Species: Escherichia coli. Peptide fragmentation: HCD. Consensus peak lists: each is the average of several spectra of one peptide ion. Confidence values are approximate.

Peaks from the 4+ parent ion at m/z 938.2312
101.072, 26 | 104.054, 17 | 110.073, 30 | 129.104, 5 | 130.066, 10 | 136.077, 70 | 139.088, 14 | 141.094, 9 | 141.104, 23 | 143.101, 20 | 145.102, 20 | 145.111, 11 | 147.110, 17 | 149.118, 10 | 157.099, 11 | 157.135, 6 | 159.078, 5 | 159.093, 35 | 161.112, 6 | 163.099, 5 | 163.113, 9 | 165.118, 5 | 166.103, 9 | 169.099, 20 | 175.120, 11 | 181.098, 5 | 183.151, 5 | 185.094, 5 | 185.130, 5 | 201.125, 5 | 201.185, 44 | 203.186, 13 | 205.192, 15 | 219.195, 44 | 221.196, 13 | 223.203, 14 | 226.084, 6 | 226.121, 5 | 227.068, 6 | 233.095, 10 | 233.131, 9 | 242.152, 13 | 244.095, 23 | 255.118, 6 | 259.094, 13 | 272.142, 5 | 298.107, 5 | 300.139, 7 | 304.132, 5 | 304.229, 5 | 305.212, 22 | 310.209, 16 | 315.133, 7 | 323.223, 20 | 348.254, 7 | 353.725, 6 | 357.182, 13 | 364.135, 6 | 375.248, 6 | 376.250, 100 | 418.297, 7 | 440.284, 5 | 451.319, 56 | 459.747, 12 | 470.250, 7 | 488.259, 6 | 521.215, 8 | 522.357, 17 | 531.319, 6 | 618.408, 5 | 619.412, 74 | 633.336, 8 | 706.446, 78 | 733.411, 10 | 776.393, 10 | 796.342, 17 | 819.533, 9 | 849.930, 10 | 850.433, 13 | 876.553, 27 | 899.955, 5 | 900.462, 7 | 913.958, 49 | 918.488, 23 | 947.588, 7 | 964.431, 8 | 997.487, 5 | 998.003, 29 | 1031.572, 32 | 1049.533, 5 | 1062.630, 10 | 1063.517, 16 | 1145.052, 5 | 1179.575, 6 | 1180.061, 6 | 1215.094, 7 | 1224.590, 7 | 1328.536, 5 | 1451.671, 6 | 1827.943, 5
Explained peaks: 451.319 y1, 522.357 y2, 619.412 y3, 310.209 y3(2+), 706.446 y4, 353.725 y4(2+), 819.533 y5, 876.553 y6, 947.588 y7, 376.250 b1, 633.336 b3, 918.488 b5, 1031.572 b6, 776.393 b11(2+), 849.930 b12(2+), 913.958 b13(2+), 998.003 b15(2+), 1063.517 b16(2+), 1145.052 b17(2+), 1179.575 b18-H2O(2+), 1180.061 b18-NH3(2+), 1215.094 b19-H2O(2+), 348.254 a1, 141.104 internal PA-CO, 157.099 internal SP-CO, 157.135 internal AL-CO, 159.078 internal SA, 169.099 internal PA, 185.094 internal SP, 185.130 internal AL, 201.125 internal IS, 226.121 internal QP, 242.152 internal LQ, 244.095 internal QD, 300.139 internal PAM, 315.133 internal QDA, 357.182 internal LQD, 521.215 internal PGNHD, 101.072 immonium Q, 104.054 immonium M, 110.073 immonium H, 136.077 immonium Y, 159.093 immonium W, 305.212 intact tag, 850.433 b12(2+) 13C
Top hit: (itraq8)-APC(cam)VWLPGNHDFQPAMYSALQDAGISPAK(itraq8)
Posterior probability: 0.99
Alternatives: none found
Mods: an iTRAQ 8-plex tag on the N-terminus, carbamidomethylation on C3 and an iTRAQ 8-plex tag on K29
Formula: C155[13C]14H257N43[15N]2O47S2
Calculated mass: 3748.8955 Da
Share of listed intensity explained: 64%
Bond coverage: 17 of 28
Protein match: 3',5'-cyclic adenosine monophosphate phosphodiesterase CpdA (cpdA, P0AEW4)
Protein positions: 86-114
Taxon: Escherichia coli
Residues the ladder does not order: P2-C3, V4-W5, P7-D11, P14-A15, S18-D22